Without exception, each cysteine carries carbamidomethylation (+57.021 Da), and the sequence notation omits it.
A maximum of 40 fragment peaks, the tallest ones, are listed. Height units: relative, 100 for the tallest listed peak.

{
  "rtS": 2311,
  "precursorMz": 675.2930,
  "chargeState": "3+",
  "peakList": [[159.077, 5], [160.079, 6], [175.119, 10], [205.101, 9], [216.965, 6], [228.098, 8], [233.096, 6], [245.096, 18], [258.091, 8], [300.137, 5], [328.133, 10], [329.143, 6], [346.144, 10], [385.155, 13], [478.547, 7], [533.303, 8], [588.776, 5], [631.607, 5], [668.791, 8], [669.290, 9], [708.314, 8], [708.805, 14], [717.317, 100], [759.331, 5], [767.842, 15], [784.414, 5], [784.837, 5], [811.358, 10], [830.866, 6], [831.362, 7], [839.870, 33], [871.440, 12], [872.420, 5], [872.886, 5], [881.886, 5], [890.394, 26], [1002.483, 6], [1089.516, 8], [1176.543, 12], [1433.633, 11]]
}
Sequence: [+42.0106]-AMTGSTPCSSMSNHTKER [99%]
Modifications: acetylation on the N-terminus | Molecular formula: C78H130N26O31S3 | Mass error: +0.7 ppm | Bond coverage: 13 of 17 | Species: Homo sapiens | Precursor neutral mass: 2022.857 Da | Residues the ladder does not order: A1-M2, N13-H14, T15-E17
Marked peaks: 717.317 -> y12++, 839.870 -> y15++, 890.394 -> y16++, 245.096 -> b2, 767.842 -> y13++, 708.805 -> y12-NH3++, 385.155 -> b4-H2O, 1176.543 -> y10, 871.440 -> y7, 1433.633 -> y12, 175.119 -> y1, 811.358 -> y14++, 328.133 -> b3-H2O, 346.144 -> b3, 205.101 -> int. MT-CO, 669.290 -> precursor-H2O+++, 668.791 -> y11++, 258.091 -> int. PC, 708.314 -> y12-H2O++, 1089.516 -> y9, 533.303 -> y4, 831.362 -> y15-NH3++, 1002.483 -> y8, 233.096 -> int. MT, 830.866 -> y15-H2O++, 588.776 -> y10++, 759.331 -> y13-NH3++, 159.077 -> int. TG, 881.886 -> y16-NH3++, 784.414 -> y6

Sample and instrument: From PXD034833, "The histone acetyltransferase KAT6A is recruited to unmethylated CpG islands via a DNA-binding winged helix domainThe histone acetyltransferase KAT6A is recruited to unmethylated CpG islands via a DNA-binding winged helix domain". Derived from Homo sapiens. Recorded for this sample: strain: HEK293; material: cells; extract: FLAG immunoprecipitation. Digestion: trypsin. The mass spectrometer used was Q Exactive HF, with HCD as the fragmentation method.